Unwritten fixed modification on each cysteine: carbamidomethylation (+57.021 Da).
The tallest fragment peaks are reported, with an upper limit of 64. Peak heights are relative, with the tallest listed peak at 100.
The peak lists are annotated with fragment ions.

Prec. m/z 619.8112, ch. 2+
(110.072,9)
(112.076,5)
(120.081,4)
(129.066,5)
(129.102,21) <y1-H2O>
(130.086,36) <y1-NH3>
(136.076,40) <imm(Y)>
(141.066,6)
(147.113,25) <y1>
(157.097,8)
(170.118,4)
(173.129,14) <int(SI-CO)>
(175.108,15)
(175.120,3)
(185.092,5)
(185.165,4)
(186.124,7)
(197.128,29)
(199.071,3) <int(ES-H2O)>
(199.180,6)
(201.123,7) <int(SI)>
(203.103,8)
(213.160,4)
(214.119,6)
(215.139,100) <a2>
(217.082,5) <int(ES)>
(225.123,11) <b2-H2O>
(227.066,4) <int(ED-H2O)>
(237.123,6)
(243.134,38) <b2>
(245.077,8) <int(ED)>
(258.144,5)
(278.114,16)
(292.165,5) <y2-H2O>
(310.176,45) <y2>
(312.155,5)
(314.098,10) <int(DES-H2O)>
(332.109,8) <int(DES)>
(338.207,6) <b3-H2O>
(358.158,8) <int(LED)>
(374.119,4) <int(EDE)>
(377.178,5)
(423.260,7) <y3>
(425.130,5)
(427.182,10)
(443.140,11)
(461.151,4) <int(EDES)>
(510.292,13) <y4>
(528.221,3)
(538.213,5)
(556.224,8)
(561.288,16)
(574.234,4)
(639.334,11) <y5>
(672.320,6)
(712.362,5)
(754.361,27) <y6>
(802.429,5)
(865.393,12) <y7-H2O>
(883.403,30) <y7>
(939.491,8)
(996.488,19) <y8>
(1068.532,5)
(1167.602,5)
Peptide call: ELLEDESIYK (99%)
PTMs: none; Elemental formula: C55H87N11O21; Calculated mass: 1237.6078 Da; Bond coverage: 8 of 9; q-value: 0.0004; Measured neutral mass: 1237.608 Da

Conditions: Species in the dataset: Spodoptera frugiperda and Trichoplusia ni. Cleavage enzyme: trypsin. Multiply charged fragments may be listed at their singly charged m/z, since the data were charge-deconvoluted.